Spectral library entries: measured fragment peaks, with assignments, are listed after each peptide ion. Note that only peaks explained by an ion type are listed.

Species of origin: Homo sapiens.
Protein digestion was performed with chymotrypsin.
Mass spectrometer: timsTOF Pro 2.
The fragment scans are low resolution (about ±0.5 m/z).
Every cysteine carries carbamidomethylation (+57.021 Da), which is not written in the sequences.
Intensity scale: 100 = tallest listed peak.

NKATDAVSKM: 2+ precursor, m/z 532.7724
278.18 55 y2
365.22 32 y3
415.26 19 b4
475.78 32 y9++
502.32 13 a5
530.28 47 b5
535.32 22 y5
601.31 57 b6
650.34 18 y6
682.37 15 b7-H2O
683.35 28 b7-NH3
700.38 48 b7
733.37 18 y7-H2O
751.37 100 y7
752.38 47 y7 isotope
787.40 43 b8
788.39 13 b8 isotope
822.41 90 y8
Confidence: confident

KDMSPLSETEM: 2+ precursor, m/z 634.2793
261.13 14 y2-H2O
375.19 17 b3
380.18 33 y3
444.22 18 b4-H2O
462.23 70 b4
578.24 14 y5-H2O
625.30 20 precursor-H2O++
644.36 26 a6
672.35 100 b6
673.36 23 b6 isotope
731.38 14 a7
741.37 29 b7-H2O
759.38 46 b7
806.36 59 y7
807.37 15 y7 isotope
870.41 18 b8-H2O
888.42 78 b8
889.42 49 b8 isotope
971.45 54 b9-H2O
989.45 98 b9
990.46 37 b9 isotope
1118.49 81 b10
1119.47 21 b10 isotope
Confidence: confident

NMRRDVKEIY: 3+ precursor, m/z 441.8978
337.19 10 b5++
450.78 31 b7++
506.29 32 b8-H2O++
515.29 100 b8++
558.34 40 b4
571.83 43 b9++
673.33 3 b5
Confidence: confident

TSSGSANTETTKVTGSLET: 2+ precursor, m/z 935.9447
473.22 23 b6-H2O
488.26 20 y5-H2O
491.24 23 b6
506.27 50 y5
587.27 20 b7-H2O
605.27 28 b7
607.32 53 y6
706.31 20 b8 or y7
755.37 35 b16++
811.90 100 b17++
817.34 29 b9-H2O
835.37 26 b9
876.42 80 b18++ or y18-H2O++
926.94 93 precursor-H2O++
Confidence: confident